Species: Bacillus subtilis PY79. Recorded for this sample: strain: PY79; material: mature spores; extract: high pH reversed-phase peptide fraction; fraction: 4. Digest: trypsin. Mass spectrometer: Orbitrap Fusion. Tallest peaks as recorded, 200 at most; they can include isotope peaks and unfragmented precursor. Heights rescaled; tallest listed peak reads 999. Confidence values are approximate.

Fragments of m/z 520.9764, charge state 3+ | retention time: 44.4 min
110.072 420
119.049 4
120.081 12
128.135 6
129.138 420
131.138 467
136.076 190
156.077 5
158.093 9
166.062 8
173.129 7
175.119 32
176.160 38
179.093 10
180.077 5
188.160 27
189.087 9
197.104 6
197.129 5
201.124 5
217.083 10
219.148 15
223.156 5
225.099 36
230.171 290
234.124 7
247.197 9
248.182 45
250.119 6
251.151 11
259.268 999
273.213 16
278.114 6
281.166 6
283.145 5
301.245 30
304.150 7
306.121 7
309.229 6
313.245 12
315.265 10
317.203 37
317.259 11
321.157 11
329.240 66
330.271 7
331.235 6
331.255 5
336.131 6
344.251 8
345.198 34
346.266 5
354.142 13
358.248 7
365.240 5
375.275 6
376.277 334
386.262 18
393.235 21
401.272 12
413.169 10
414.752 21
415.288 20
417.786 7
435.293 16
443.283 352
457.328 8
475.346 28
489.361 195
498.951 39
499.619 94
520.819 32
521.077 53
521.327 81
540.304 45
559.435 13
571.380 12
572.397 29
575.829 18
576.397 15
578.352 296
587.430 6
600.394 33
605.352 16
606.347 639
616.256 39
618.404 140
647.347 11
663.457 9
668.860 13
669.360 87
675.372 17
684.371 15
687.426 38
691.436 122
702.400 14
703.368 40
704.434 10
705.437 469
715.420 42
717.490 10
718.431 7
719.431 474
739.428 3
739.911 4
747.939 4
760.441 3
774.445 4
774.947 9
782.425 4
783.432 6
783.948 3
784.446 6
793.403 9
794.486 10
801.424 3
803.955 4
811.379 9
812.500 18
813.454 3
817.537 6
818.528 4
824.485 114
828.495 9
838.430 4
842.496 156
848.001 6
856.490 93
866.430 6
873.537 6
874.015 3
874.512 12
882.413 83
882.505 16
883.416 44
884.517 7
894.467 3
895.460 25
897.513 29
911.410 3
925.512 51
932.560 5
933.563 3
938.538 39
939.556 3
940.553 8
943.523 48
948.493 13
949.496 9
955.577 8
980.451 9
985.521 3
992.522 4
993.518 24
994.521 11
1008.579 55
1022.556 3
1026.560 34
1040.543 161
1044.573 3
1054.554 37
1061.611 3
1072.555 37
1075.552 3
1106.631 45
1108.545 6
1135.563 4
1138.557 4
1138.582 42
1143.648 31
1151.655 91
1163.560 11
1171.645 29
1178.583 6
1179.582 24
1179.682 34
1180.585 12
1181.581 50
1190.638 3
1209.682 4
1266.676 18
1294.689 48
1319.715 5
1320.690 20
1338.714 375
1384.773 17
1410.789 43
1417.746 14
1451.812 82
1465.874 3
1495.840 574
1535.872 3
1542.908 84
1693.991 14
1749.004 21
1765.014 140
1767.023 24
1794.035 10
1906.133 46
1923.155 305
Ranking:
1) (tmt)-VNYLHSEIK(tmt) (0.99)
PTMs: a TMT 6/10/11-plex tag on the N-terminus and a TMT 6/10/11-plex tag on K9 | Elemental formula: C66[13C]8H119N15[15N]2O19 | Monoisotopic mass: 1559.9077 Da | Bonds covered: 8 of 8 | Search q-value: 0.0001 | Protein match: UvrABC system protein B (uvrB, P37954) | Residues: 472-480 | Organism: Bacillus subtilis
Ions assigned:
immonium H: 110.072
reporter ion: 128.135
reporter ion: 129.138
reporter ion: 131.138
immonium Y: 136.076
internal SE-CO: 189.087
internal HS-CO: 197.104
internal SE: 217.083
internal LH-CO: 223.156
internal HS: 225.099
tag ion: 230.171
internal NY-CO: 250.119
internal LH: 251.151
internal NY: 278.114
a1: 301.245
b1: 329.240
internal HSE-H2O: 336.131
internal HSE: 354.142
y1: 376.277
a2: 415.288
b2: 443.283
y2: 489.361
a3: 578.352
y3-H2O: 600.394
b3: 606.347
y3: 618.404
y4-H2O: 687.426
a4: 691.436
b4-NH3: 702.400
y4: 705.437
b4: 719.431
y5-H2O: 824.485
a5: 828.495
y5: 842.496
b5: 856.490
b6-H2O: 925.512
b6: 943.523
y6: 955.577
b7-H2O: 1054.554